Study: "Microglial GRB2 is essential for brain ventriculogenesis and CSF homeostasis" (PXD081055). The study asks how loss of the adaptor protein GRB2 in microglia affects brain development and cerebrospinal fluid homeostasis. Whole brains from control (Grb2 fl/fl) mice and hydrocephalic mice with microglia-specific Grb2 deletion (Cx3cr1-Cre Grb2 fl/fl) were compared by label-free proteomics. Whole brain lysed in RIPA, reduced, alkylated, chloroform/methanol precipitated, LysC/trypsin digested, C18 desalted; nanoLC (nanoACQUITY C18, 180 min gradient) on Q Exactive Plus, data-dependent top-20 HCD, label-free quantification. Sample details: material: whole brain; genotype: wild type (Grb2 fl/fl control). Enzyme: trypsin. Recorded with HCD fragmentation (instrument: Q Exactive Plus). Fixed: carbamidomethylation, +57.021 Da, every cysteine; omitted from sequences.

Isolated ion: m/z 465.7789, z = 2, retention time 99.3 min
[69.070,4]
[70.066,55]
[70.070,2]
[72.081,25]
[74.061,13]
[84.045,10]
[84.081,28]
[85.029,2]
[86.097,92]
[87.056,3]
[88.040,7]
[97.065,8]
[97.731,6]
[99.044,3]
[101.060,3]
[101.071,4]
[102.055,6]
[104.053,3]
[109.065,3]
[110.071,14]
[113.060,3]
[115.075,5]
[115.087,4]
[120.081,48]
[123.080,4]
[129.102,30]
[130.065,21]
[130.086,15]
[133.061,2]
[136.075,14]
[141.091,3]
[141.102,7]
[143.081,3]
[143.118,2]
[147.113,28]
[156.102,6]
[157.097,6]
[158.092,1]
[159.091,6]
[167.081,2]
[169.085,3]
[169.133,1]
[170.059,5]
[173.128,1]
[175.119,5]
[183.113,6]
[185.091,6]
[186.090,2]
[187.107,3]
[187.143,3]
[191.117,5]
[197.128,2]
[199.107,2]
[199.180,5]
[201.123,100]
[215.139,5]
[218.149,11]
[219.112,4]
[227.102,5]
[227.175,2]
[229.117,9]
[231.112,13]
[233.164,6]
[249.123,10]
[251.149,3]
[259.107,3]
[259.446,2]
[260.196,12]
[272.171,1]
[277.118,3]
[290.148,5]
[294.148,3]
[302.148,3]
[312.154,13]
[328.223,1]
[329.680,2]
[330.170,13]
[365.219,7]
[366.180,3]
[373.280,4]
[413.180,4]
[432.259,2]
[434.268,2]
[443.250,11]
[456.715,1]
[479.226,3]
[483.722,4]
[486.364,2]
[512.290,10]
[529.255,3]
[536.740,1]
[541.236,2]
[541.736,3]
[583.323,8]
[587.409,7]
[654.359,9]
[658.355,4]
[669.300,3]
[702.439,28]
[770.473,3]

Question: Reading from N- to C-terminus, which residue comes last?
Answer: K (lysine).

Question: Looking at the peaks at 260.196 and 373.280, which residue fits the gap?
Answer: It works out to 113.084, which fits leucine or isoleucine (L/I) (residue mass 113.084).

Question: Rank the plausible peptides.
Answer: DIDTLILK
Match confidence: near certain

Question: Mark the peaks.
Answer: {"74.061": "immonium T", "84.081": "immonium K-NH3", "86.097": "immonium L/I", "88.040": "a1", "129.102": "y1-H2O", "130.086": "y1-NH3", "147.113": "y1", "201.123": "a2", "229.117": "b2", "260.196": "y2", "328.223": "internal TLI", "373.280": "y3", "443.250": "internal IDTL", "486.364": "y4", "587.409": "y5", "702.439": "y6"}

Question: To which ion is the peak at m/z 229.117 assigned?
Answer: You are looking at b2 at m/z 229.117, which corresponds to the first 2 residues (DI), charge 1+.